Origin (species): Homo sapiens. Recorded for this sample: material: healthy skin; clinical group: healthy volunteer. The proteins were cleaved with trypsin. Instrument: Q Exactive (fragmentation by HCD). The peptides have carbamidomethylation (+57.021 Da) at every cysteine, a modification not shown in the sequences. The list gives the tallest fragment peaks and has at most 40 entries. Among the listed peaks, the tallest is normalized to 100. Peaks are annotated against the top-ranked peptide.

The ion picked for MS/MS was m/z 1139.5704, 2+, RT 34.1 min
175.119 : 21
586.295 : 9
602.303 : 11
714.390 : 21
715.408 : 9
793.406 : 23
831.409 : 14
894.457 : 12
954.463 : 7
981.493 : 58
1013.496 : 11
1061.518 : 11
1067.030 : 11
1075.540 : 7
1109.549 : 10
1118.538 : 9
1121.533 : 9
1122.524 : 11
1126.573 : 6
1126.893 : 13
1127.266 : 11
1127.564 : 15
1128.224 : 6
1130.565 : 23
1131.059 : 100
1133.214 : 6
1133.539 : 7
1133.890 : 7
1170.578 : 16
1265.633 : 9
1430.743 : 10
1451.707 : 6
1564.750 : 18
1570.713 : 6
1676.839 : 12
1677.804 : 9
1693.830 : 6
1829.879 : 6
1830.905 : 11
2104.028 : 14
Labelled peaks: 175.12 (y1+), 586.30 (y6+), 714.39 (y7+), 1013.50 (y10+), 1126.57 (y11+), 1451.71 (y15+), 1676.84 (y18+), 1075.54 (y22++), 602.30 (b6+), 981.49 (b11+), 1265.63 (b14+), 1564.75 (b17+), 2104.03 (b23+), 1109.55 (y11-NH3+), 1067.03 (y22-NH3++), 1829.88 (b20-NH3+), 1130.57 (precursor-H2O++), 1131.06 (precursor-NH3++)
Top candidate: GAP(+15.99)GFRGPAGPNGIP(+15.99)GEKGPAGER (prob. 35%)